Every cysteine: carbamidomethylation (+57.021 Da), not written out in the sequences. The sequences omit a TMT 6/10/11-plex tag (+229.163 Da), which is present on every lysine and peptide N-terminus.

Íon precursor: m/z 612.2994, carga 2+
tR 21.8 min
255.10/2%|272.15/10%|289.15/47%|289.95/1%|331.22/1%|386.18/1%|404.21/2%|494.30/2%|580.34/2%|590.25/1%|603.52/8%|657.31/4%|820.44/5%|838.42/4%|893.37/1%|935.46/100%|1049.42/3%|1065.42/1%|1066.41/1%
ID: TYYYN(+0.98)NR, almost certain, 99%
Mods: deamidation on N5
Monoisotopic mass: 1222.5821 Da
Intensity explained: 93%
Bond coverage: 6 of 6
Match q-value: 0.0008
Protein: Transcription elongation regulator 1 (TCERG1, O14776)
Location: 445-451
Order taken from the database: none
Peaks accounted for:
289.15: y2
404.21: y3
331.22: b1
494.30: b2
657.31: b3
820.44: b4
935.46: b5
1049.42: b6
272.15: y2-NH3
386.18: y3-H2O
603.52: precursor-H2O++

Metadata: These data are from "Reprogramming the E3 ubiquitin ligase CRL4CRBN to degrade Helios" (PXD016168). The sample was prepared from Homo sapiens. Experimental condition: run type: fraction series; strain: Jurkat; material: cells; health: T-cell acute lymphoblastic leukemia cell line; time: 4 hours; tmt channels: vehicle (DMSO) x3, ALV1 1 µM, ALV2 1 µM; fraction: 5. Cleaved with trypsin. MS/MS on Orbitrap Fusion Lumos, fragmentation by CID. Fragment masses are of low resolution, good to about 0.5 m/z.